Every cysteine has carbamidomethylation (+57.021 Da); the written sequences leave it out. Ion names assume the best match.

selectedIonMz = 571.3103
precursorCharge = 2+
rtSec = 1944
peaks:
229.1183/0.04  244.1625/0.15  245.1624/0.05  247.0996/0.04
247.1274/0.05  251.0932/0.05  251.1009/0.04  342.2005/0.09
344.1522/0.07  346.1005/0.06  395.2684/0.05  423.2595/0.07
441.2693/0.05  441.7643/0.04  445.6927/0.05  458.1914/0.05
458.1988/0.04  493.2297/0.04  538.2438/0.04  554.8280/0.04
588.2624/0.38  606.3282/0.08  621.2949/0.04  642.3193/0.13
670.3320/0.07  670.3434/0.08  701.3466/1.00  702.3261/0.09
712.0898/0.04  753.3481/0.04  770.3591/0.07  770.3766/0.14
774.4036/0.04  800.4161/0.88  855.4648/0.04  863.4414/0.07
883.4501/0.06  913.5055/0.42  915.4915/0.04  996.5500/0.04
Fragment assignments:
- y2 +PK, 244.1625
- y5 +NDD, 588.2624
- y6 +I, 701.3466
- y7 +V, 800.4161
- y8 +I, 913.5055
- b2 +EV, 229.1183
- b3 +I, 342.2005
- b4 +V, 441.2693
- b4-H2O, 423.2595
- internal INDD, 458.1914
Suggested sequence: EVIVINDDPK
Confidence in the match: 0.99
Mods: none | Elemental formula: C50H84N12O18 | Theoretical neutral mass: 1140.6027 Da | Precursor error: +3.0 ppm | Share of listed intensity explained: 65% | Protein match: Phosphoenolpyruvate carboxykinase [GTP] (pckG, A0ABY6HWC6) | Location: 42-51

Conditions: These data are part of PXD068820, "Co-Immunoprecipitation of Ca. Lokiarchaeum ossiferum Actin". The analysed material came from Candidatus Lokiarchaeum ossiferum. Recorded for this sample: material: formaldehyde-crosslinked cell lysate; treatment: anti-Lokiactin antibody pull-down; extract: immunoprecipitation, on-bead digest. For digestion, trypsin was used. Note that the instrument was timsTOF HT.